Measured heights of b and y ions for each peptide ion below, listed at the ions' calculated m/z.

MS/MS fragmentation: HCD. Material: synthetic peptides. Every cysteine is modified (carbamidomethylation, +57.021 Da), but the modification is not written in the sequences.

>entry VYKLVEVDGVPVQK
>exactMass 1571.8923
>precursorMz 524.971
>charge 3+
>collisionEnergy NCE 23
MZ        Abund     Ion
-----------------------------
471.293   100.0     y4+
236.150   31.0      y4++
742.409   23.0      y7+
627.382   19.0      y6+
473.766   18.0      b8++
732.429   17.0      b6+
655.888   14.0      y12++
502.277   13.0      b9++
1003.546  13.0      b9+
366.718   11.0      b6++
737.419   11.0      y13++
416.252   10.0      b7++
263.139   8.0       b2+
421.243   7.0       y8++
603.386   6.0       b5+
147.113   5.0       y1+
371.708   5.0       y7++
275.171   4.0       y2+
551.811   4.0       b10++
570.361   4.0       y5+
831.497   4.0       b7+
504.318   3.0       b4+
841.478   3.0       y8+
1102.614  3.0       b10+
285.684   2.0       y5++
391.234   2.0       b3+
485.764   2.0       y9++
314.195   1.0       y6++
374.240   1.0       y3+
946.524   1.0       b8+

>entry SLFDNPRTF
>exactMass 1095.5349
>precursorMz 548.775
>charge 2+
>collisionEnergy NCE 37
MZ        Abund     Ion
-----------------------------
896.426   100.0     y7+
634.331   88.0      y5+
749.358   71.0      y6+
520.288   69.0      y4+
201.123   29.0      b2+
423.235   5.0       y3+
166.086   4.0       y1+
267.134   3.0       y2+
260.648   1.0       y4++
348.192   1.0       b3+

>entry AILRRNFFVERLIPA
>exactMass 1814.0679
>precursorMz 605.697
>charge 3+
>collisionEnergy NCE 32
MZ        Abund     Ion
-----------------------------
187.108   100.0     y2+
797.488   15.0      y7+
623.856   12.0      b10++
305.711   10.0      b5++
362.732   10.0      b6++
681.388   8.0       y11++
698.420   7.0       y6+
944.556   7.0       y8+
185.128   6.0       b2+
559.335   6.0       b9++
814.991   6.0       b13++
509.801   5.0       b8++
569.377   5.0       y5+
1091.625  5.0       y9+
436.267   4.0       b7++
701.907   4.0       b11++
758.449   4.0       b12++
815.981   3.0       y13++
1205.668  2.0       y10+
300.192   1.0       y3+

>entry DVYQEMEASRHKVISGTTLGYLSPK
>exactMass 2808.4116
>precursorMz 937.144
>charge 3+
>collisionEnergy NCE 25
MZ        Abund     Ion
-----------------------------
737.841   100.0     b12++
244.166   66.7      y2+
787.375   66.7      b13++
843.917   66.7      b14++

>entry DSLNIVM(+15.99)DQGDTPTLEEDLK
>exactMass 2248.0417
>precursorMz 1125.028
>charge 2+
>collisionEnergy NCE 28
MZ        Abund     Ion
-----------------------------
944.494   100.0     y8+
430.193   72.9      b4+
543.277   67.6      b5+
1217.590  59.5      y11+
633.309   40.6      y5+
1045.541  37.8      y9+
1607.710  37.8      y14+
1460.675  32.4      y13+
504.266   27.0      y4+
642.346   27.0      b6+
1706.779  24.3      y15+
1305.563  18.9      b12+
375.224   16.2      y3+
746.393   16.2      y6+
1032.467  13.5      b9+
1160.568  13.5      y10+
1345.648  13.5      y12+
260.197   10.8      y2+
789.381   10.8      b7+
853.893   10.8      y15++
967.457   10.8      y17++
904.408   8.1       b8+
147.113   5.4       y1+
316.150   5.4       b3+
804.359   2.7       y14++
1204.515  2.7       b11+

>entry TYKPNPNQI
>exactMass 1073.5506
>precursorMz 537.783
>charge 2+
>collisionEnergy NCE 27
MZ        Abund     Ion
-----------------------------
810.447   100.0     y7+
472.235   67.0      b8++
815.405   67.0      b7+
604.309   66.0      b5+
265.118   62.0      b2+
408.206   55.0      b7++
682.352   54.0      y6+
471.256   44.0      y4+
943.463   28.0      b8+
260.160   23.0      y2+
132.102   18.0      y1+
393.213   16.0      b3+
973.510   10.0      y8+
351.184   7.0       b6++
374.203   6.0       y3+
701.362   5.0       b6+
490.266   4.0       b4+
585.299   4.0       y5+
487.259   2.0       y8++

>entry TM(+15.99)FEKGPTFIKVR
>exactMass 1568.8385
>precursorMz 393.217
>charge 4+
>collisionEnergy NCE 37
MZ        Abund     Ion
-----------------------------
402.282   100.0     y3+
515.366   60.0      y4+
175.119   56.0      y1+
274.187   54.0      y2+
662.435   46.0      y5+
763.482   30.0      y6+
917.557   23.0      y8+
249.090   15.0      b2+
459.282   14.0      y8++
860.535   12.0      y7+
430.771   10.0      y7++
382.245   8.0       y6++
331.721   7.0       y5++
523.329   7.0       y9++
287.517   5.0       y7+++
258.187   4.0       y4++
396.159   4.0       b3+
528.247   3.0       b9++
201.645   2.0       y3++
441.259   2.0       y11+++
587.851   2.0       y10++
525.201   1.0       b4+
1045.652  1.0       y9+

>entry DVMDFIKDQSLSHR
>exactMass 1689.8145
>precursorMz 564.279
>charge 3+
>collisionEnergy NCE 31
MZ        Abund     Ion
-----------------------------
738.867   100.0     y12++
673.347   61.0      y11++
215.103   38.0      b2+
615.833   30.0      y10++
842.411   30.0      y7+
485.757   24.0      y8++
970.506   22.0      y8+
542.299   19.0      y9++
399.210   16.0      y3+
599.326   14.0      y5+
727.385   13.0      y6+
175.119   11.0      y1+
512.294   7.0       y4+
312.178   4.0       y2+
1083.591  3.0       y9+
300.167   1.0       y5++
461.170   1.0       b4+